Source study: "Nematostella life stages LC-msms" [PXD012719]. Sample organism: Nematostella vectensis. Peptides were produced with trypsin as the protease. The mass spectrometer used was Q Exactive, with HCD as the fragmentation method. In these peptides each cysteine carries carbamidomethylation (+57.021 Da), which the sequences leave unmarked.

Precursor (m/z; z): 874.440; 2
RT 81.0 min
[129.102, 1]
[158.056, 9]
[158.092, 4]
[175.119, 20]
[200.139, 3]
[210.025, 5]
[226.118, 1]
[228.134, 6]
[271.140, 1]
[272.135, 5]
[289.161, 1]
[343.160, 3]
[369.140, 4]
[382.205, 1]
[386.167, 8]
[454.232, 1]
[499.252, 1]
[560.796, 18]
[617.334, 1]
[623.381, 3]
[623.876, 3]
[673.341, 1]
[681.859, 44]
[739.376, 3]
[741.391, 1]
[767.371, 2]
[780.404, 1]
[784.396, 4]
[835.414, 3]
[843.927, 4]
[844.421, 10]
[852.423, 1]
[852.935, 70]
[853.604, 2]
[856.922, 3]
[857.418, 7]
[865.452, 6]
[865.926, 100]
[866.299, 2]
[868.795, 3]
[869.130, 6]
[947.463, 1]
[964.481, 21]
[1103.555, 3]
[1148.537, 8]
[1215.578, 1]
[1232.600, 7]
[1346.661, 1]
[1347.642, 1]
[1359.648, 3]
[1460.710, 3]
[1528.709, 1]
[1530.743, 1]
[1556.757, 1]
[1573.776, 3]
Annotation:
865.926	parent-NH3++
681.859	y11++
964.481	y8
175.119	y1
560.796	y9++
158.056	b1
386.167	b3
1232.600	b10
228.134	internal NL
272.135	y2-NH3
784.396	b6
158.092	y1-NH3
369.140	b3-NH3
1573.776	b13
739.376	y12++
1460.710	y12-NH3
200.139	internal NL-CO
1103.555	y9-NH3
767.371	b6-NH3
617.334	y5
271.140	b2
947.463	y8-NH3
780.404	y6
289.161	y2
499.252	b4
673.341	y11-NH3++
Best candidate: (carb)-NLDIERPSYTNLNR
Probability correct: 85%
PTMs: carbamylation on the N-terminus; Calculated mass: 1746.8649 Da; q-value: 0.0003; Measured neutral mass: 1746.865 Da